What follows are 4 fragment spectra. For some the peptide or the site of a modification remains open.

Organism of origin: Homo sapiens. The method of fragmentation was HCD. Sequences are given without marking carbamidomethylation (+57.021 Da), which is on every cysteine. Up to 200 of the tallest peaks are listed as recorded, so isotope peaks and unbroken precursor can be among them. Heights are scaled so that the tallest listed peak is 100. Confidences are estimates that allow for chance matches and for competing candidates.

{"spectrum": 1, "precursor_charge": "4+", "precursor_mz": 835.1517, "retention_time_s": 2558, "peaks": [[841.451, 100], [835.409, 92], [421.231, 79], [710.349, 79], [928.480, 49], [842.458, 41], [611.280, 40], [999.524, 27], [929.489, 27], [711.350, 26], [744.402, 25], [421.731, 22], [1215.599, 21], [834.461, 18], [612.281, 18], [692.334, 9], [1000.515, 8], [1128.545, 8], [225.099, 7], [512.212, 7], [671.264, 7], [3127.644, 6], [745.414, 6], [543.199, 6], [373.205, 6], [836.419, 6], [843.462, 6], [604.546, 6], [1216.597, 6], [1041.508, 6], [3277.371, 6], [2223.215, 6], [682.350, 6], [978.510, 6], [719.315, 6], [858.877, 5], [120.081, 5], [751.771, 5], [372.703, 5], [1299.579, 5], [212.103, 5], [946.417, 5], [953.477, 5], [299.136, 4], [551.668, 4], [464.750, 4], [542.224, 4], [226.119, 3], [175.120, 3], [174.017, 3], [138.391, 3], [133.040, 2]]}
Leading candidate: SHSAEVVPNSEDQGPGAAFQLSEASPPQSSGLR via the M+1 peak (prob. 0.85) or another sequence or form (prob. 0.15)
Theoretical neutral mass: 3335.5654 Da
Bonds covered: 11 of 32
Source protein: Mesoderm posterior protein 2 (MESP2, Q0VG99)
Explained peaks: {"120.081": "imm F", "175.120": "y1", "212.103": "PN internal", "225.099": "b2", "226.119": "PQ internal", "299.136": "PNS internal", "372.703": "y7^2", "373.205": "y7^2 M+1", "421.231": "y8^2", "421.731": "y8^2 M+1", "464.750": "y9^2", "512.212": "b5", "611.280": "b6", "612.281": "b6 M+1", "671.264": "PNSEDQ internal", "682.350": "a7", "692.334": "b7-H2O", "710.349": "b7", "711.350": "b7 M+1", "719.315": "b14^2", "744.402": "y7", "841.451": "y8", "842.458": "y8 M+1", "843.462": "y8 M+2", "858.877": "b18-NH3^2", "928.480": "y9", "929.489": "y9 M+1", "999.524": "y10", "1215.599": "y12", "1216.597": "y12 M+1"}

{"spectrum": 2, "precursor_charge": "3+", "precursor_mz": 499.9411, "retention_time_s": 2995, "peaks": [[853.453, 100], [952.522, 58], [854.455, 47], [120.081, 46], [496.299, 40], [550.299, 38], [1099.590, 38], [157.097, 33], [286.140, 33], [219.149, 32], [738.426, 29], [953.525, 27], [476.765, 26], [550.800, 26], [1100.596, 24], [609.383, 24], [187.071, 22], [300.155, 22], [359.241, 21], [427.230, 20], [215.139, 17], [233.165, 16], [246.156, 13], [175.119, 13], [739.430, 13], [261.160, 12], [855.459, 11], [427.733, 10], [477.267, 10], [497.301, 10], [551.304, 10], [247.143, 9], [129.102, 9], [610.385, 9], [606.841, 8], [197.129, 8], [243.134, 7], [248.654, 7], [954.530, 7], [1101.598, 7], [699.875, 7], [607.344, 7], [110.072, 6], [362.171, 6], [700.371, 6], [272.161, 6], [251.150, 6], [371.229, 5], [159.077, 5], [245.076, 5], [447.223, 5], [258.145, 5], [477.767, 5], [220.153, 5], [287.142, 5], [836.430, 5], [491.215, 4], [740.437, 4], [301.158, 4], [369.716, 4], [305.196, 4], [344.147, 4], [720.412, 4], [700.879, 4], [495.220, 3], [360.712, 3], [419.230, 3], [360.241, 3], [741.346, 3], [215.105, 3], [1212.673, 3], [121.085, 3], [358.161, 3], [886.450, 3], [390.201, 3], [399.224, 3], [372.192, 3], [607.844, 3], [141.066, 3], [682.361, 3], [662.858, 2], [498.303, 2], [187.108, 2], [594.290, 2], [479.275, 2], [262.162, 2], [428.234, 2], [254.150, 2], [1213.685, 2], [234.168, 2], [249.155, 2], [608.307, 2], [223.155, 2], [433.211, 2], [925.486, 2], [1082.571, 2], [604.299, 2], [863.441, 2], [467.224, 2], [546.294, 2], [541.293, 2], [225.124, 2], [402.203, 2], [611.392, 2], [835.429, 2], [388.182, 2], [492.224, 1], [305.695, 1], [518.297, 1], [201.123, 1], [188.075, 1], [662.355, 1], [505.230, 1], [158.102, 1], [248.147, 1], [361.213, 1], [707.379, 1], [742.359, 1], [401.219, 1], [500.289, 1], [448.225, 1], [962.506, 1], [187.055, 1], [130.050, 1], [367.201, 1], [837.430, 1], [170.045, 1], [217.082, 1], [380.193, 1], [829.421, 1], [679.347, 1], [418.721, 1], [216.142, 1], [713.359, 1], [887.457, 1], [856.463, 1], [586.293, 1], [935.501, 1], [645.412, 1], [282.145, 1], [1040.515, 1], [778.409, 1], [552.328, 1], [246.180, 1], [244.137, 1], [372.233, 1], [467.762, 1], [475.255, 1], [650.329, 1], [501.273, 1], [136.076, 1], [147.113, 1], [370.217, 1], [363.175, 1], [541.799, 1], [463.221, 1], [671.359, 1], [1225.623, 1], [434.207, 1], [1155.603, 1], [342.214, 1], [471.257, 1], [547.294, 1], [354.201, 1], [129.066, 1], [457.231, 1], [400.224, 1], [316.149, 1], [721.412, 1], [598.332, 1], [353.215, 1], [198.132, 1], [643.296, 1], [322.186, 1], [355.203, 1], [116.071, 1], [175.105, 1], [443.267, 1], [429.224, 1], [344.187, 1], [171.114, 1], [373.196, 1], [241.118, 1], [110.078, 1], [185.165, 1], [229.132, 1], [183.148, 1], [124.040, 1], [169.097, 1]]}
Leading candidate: VGEIFVDELHLAR (prob. 0.99)
Theoretical neutral mass: 1496.7987 Da
Bonds covered: 12 of 12
Source protein: Netrin-G1 (NTNG1, Q9Y2I2)
Explained peaks: {"110.072": "imm H", "120.081": "imm F", "121.085": "imm F M+1", "129.102": "a2", "157.097": "b2", "158.102": "b2 M+1", "159.077": "GE-CO internal", "175.119": "y1", "187.071": "GE internal", "188.075": "GE internal M+1", "215.139": "EI-CO internal", "216.142": "EI-CO internal M+1", "217.082": "DE-CO internal", "219.149": "FV-CO internal", "220.153": "FV-CO internal M+1", "223.155": "LH-CO internal", "225.124": "EI-H2O internal", "229.132": "y2-NH3", "233.165": "IF-CO internal", "234.168": "IF-CO internal M+1", "243.134": "EI internal", "244.137": "EI internal M+1", "245.076": "DE internal", "246.156": "y2", "247.143": "FV internal", "248.147": "FV internal M+1", "248.654": "y4^2", "249.155": "y4^2 M+1", "251.150": "LH internal", "258.145": "a3", "261.160": "IF internal", "262.162": "IF internal M+1", "282.145": "GEI-H2O internal", "286.140": "b3", "287.142": "b3 M+1", "300.155": "GEI internal", "301.158": "GEI internal M+1", "305.196": "y5^2", "305.695": "y5^2 M+1", "322.186": "HLA internal", "342.214": "y3-NH3", "344.147": "VDE internal", "358.161": "DEL internal", "359.241": "y3", "360.241": "y3 M+1", "360.712": "y6-H2O^2", "361.213": "y6-H2O^2 M+1", "362.171": "FVD internal", "363.175": "FVD internal M+1", "369.716": "y6^2", "370.217": "y6^2 M+1", "371.229": "a4", "372.192": "EIF-H2O internal", "372.233": "a4 M+1", "373.196": "EIF-H2O internal M+1", "380.193": "ELH internal", "390.201": "EIF internal", "399.224": "b4", "400.224": "b4 M+1", "418.721": "y7-NH3^2", "427.230": "y7^2", "427.733": "y7^2 M+1", "428.234": "y7^2 M+2", "447.223": "GEIF internal", "448.225": "GEIF internal M+1", "457.231": "VDEL internal", "467.762": "y8-H2O^2", "475.255": "IFVD internal", "476.765": "y8^2", "477.267": "y8^2 M+1", "477.767": "y8^2 M+2", "479.275": "y4-NH3", "491.215": "FVDE internal", "492.224": "FVDE internal M+1", "495.220": "DELH internal", "496.299": "y4", "497.301": "y4 M+1", "498.303": "y4 M+2", "518.297": "a5", "541.293": "y9-H2O^2", "541.799": "y9-H2O^2 M+1", "546.294": "b5", "547.294": "b5 M+1", "550.299": "y9^2", "550.800": "y9^2 M+1", "551.304": "y9^2 M+2", "598.332": "y10-NH3^2", "606.841": "y10^2", "607.344": "y10^2 M+1", "607.844": "y10^2 M+2", "609.383": "y5", "610.385": "y5 M+1", "611.392": "y5 M+2", "662.355": "b12^2", "671.359": "y11^2", "699.875": "y12^2", "700.371": "y12^2 M+1", "720.412": "y6-H2O", "721.412": "y6-H2O M+1", "738.426": "y6", "739.430": "y6 M+1", "740.437": "y6 M+2", "836.430": "y7-NH3", "837.430": "y7-NH3 M+1", "853.453": "y7", "854.455": "y7 M+1", "855.459": "y7 M+2", "856.463": "y7 M+3", "935.501": "y8-NH3", "952.522": "y8", "953.525": "y8 M+1", "954.530": "y8 M+2", "1082.571": "y9-NH3", "1099.590": "y9", "1100.596": "y9 M+1", "1101.598": "y9 M+2", "1212.673": "y10", "1213.685": "y10 M+1"}

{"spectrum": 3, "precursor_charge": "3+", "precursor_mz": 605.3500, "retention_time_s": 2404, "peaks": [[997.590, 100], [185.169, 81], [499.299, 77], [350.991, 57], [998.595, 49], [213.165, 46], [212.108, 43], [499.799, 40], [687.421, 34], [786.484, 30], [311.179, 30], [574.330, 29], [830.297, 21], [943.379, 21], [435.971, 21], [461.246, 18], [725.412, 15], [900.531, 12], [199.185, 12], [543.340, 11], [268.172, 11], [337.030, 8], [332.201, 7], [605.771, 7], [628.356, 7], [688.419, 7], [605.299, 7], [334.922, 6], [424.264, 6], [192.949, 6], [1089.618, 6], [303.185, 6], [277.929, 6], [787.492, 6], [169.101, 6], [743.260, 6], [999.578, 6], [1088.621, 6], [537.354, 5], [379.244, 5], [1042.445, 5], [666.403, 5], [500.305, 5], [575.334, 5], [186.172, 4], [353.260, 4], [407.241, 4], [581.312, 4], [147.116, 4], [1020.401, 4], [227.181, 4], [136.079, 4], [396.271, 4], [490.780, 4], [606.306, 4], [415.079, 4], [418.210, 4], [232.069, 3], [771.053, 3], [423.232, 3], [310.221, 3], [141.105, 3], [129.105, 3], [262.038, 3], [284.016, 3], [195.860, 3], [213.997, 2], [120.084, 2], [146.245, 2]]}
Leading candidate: AQ(+0.98)LYKIVPNVLLEQGK (prob. 0.20) or AQLYKIVPN(+0.98)VLLEQGK (prob. 0.15) or AQLYKIVPNVLLEQGK via the M+1 peak (prob. 0.10) or another sequence or form (prob. 0.55)
Explained peaks for the leading candidate: {"147.116": "y1", "490.780": "y9-NH3^2", "574.330": "y5", "575.334": "y5 M+1", "786.484": "y7", "787.492": "y7 M+1", "900.531": "y8"}

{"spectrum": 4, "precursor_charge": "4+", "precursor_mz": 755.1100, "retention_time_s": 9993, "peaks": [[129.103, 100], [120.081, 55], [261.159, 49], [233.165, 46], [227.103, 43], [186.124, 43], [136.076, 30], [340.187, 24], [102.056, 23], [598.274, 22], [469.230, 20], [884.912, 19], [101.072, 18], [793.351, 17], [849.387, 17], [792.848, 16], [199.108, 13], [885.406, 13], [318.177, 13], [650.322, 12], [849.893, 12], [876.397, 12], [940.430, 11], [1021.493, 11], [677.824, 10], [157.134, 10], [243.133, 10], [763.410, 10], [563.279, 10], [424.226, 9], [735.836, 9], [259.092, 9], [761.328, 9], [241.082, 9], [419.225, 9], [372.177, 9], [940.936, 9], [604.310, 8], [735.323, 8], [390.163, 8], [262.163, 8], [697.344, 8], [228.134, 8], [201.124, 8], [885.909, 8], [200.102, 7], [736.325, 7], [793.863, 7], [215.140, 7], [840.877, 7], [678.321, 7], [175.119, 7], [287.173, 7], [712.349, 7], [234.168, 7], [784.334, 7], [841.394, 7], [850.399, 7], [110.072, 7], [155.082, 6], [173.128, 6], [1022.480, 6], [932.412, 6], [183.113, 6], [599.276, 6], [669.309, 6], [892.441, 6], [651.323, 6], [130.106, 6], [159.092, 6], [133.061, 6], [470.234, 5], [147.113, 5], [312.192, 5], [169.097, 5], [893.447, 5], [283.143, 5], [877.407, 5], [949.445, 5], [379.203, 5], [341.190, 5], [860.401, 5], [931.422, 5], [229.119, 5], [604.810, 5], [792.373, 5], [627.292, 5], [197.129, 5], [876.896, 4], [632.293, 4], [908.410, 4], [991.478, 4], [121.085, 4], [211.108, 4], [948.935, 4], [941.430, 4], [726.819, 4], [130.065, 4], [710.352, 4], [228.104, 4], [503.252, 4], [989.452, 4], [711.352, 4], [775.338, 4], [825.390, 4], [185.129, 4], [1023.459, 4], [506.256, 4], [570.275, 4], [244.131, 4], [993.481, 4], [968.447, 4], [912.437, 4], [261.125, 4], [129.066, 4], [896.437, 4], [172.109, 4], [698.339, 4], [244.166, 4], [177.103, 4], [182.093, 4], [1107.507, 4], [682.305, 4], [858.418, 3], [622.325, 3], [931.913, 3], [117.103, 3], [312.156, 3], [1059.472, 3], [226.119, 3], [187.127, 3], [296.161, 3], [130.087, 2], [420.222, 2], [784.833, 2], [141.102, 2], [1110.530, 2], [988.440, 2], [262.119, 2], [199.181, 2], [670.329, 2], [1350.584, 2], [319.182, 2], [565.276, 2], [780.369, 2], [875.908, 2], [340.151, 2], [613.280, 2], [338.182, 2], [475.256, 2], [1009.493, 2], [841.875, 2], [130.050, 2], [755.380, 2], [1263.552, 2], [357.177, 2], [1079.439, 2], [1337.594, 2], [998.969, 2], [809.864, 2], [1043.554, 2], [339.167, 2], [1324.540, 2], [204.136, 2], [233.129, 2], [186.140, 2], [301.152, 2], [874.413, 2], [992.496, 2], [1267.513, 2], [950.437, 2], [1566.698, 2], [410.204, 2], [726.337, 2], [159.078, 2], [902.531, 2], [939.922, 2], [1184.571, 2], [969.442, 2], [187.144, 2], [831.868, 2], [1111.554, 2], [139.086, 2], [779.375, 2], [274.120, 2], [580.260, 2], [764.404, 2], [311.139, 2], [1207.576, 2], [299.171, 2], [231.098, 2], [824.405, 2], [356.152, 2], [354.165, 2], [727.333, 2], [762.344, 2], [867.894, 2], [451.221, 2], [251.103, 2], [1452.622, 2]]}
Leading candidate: IFYPEIEEVQALDDTERGSGGFGSTGKN via the M+1 peak (prob. 0.90)
Theoretical neutral mass: 3015.4098 Da
Bonds covered: 21 of 27
Source protein: Deoxyuridine 5'-triphosphate nucleotidohydrolase, mitochondrial (DUT, P33316)
Explained peaks: {"101.072": "imm Q", "102.056": "imm E", "120.081": "imm F", "121.085": "imm F M+1", "133.061": "y1", "136.076": "imm Y", "233.165": "a2", "234.168": "a2 M+1", "244.131": "y2-NH3", "261.159": "b2", "262.119": "GGF internal", "262.163": "b2 M+1", "287.173": "TGK internal", "299.171": "VQA internal", "301.152": "y3-NH3", "318.177": "y3", "319.182": "y3 M+1", "339.167": "EVQ-H2O internal", "340.187": "PEI internal", "341.190": "PEI internal M+1", "354.165": "EIE-H2O internal", "357.177": "EVQ internal", "372.177": "EIE internal", "390.163": "YPE internal", "419.225": "y4", "424.226": "b3", "469.230": "PEIE internal", "470.234": "PEIE internal M+1", "503.252": "YPEI internal", "506.256": "y5", "563.279": "y6", "598.274": "PEIEE internal", "599.276": "PEIEE internal M+1", "622.325": "a5", "627.292": "y13^2", "650.322": "b5", "651.323": "b5 M+1", "669.309": "y14-NH3^2", "677.824": "y14^2", "678.321": "y14^2 M+1", "697.344": "PEIEEV internal", "710.352": "y7", "711.352": "y7 M+1", "726.337": "y15-H2O^2", "726.819": "y15-NH3^2", "735.323": "y15^2", "763.410": "b6", "784.334": "y16-NH3^2", "784.833": "y16-NH3^2 M+1", "792.848": "y16^2", "793.351": "y16^2 M+1", "824.405": "y9", "840.877": "y17-NH3^2", "849.387": "y17^2", "849.893": "y17^2 M+1", "850.399": "y17^2 M+2", "875.908": "y18-H2O^2", "876.397": "y18-NH3^2", "876.896": "y18-NH3^2 M+1", "884.912": "y18^2", "885.406": "y18^2 M+1", "885.909": "y18^2 M+2", "892.441": "b7", "893.447": "b7 M+1", "939.922": "y19-H2O^2", "940.430": "y19-NH3^2", "940.936": "y19-NH3^2 M+1", "941.430": "y19-NH3^2 M+2", "948.935": "y19^2", "949.445": "y19^2 M+1", "968.447": "y11", "969.442": "y11 M+1", "989.452": "y20-H2O^2", "1021.493": "b8", "1107.507": "y12-NH3", "1337.594": "y14-NH3", "1452.622": "y15-NH3", "1566.698": "y16-H2O"}